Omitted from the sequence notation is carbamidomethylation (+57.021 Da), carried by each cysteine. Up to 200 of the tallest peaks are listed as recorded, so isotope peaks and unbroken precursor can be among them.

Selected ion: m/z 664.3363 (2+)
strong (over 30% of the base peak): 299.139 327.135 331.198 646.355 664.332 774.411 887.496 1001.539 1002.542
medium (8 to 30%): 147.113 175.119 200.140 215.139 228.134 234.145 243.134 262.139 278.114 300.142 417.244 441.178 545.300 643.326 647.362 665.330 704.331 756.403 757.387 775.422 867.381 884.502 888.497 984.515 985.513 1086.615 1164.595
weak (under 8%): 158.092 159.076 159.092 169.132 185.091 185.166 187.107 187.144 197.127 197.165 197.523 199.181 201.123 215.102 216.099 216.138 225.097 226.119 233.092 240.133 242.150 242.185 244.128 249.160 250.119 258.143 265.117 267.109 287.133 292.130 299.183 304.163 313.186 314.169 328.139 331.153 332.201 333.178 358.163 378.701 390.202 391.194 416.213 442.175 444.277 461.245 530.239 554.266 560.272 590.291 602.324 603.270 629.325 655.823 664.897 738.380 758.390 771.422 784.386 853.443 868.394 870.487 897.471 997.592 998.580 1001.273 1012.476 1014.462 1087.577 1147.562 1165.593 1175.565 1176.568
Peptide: YYNLQTQLER - 99%
Modified residues: none
Formula: C59H90N16O19
Calculated monoisotopic mass: 1326.6568 Da
Mass error: +0.9 ppm
Matched intensity: 67%
Annotation: 1001.539 [y8] | 299.139 [a2] | 664.332 [prec^2] | 774.411 [y6] | 646.355 [y5] | 887.496 [y7] | 1002.542 [y8 13C] | 327.135 [b2] | 215.139 [int(LE-CO)] | 441.178 [b3] | 175.119 [y1] | 278.114 [int(YN)] | 984.515 [y8-NH3] | 888.497 [y7 13C] | 647.362 [y5 13C] | 200.140 [int(NL-CO)] | 1164.595 [y9] | 300.142 [a2 13C] | 757.387 [y6-NH3] | 756.403 [y6-H2O] | 985.513 [y8-NH3 13C] | 243.134 [int(LE)] | 417.244 [y3] | 545.300 [y4] | 228.134 [int(NL)] | 304.163 [y2] | 1165.593 [y9 13C] | 554.266 [b4] | 328.139 [b2 13C] | 758.390 [y6-NH3 13C] | 158.092 [y1-NH3] | 250.119 [int(YN-CO)] | 629.325 [y5-NH3] | 655.823 [prec-NH3^2] | 242.150 [int(LQ)] | 287.133 [y2-NH3] | 378.701 [y6-H2O^2]

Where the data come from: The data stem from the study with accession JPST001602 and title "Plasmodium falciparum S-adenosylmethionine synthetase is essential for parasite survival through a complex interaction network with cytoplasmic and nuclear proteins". Sample conditions: organism: Plasmodium falciparum; strain: NF54; extract: streptavidin pull-down of biotinylated proteins; method: nanoLC-MS/MS Orbitrap Exploris 480 DDA positive mode. Proteins were proteolysed with trypsin. Fragment ions were generated by HCD.